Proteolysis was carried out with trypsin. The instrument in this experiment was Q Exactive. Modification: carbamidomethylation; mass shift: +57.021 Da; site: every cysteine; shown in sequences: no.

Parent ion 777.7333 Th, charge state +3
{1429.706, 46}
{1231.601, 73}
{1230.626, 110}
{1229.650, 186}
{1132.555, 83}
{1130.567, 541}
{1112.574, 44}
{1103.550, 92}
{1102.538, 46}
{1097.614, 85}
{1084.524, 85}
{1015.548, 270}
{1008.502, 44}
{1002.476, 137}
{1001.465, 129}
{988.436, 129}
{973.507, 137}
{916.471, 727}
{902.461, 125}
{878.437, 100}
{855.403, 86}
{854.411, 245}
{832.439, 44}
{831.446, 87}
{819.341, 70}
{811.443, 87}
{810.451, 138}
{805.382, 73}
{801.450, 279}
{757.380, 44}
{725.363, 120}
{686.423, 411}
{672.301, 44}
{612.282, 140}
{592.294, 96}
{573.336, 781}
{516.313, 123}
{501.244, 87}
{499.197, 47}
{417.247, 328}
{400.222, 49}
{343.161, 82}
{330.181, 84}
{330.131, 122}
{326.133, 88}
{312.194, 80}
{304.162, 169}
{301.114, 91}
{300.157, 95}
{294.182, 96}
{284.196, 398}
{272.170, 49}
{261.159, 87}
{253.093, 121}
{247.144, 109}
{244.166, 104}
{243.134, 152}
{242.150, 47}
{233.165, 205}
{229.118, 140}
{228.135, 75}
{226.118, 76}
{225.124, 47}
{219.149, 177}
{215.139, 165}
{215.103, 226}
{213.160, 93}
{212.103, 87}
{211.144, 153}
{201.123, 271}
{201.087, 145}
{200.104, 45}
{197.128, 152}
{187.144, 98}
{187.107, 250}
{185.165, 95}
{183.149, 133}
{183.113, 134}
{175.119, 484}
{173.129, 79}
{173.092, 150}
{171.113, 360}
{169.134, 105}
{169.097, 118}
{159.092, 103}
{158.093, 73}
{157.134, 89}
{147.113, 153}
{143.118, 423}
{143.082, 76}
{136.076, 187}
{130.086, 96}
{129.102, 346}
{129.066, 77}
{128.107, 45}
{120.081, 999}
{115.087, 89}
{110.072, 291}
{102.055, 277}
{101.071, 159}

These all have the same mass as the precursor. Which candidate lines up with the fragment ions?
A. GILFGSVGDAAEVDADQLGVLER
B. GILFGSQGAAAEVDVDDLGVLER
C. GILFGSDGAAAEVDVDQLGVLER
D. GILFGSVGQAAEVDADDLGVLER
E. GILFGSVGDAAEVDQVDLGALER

(B)
How many b and y ions does each candidate match? 8 for A, 18 for B, 8 for C, 13 for D and 5 for E.

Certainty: 99%
Marked peaks: Q immonium 101.071, E immonium 102.055, int AA-CO 115.087, F immonium 120.081, int GA 129.066, int AA 143.082, a2 143.118, y1-NH3 158.093, b2 171.113, int AE-CO 173.092, y1 175.119, int VL-CO 185.165, int VD-CO 187.107, int GAA 200.104, int AE 201.087, int EV-CO 201.123, int VL 213.160, int VD 215.103, int LE-CO 215.139, int LE-H2O 225.124, int EV 229.118, int LF-CO 233.165, int LE 243.134, int LF 261.159, b3 284.196, int AEV 300.157, y2 304.162, int DVD 330.131, int AAAE 343.161, y3-NH3 400.222, y3 417.247, y4 516.313, y5 573.336, y6 686.423, y7 801.450, b9 831.446, b10 902.461, y8 916.471, b11 973.507, y9 1015.548, b12-H2O 1084.524, b12 1102.538, y10-H2O 1112.574, y10 1130.567, y11 1229.650, y13 1429.706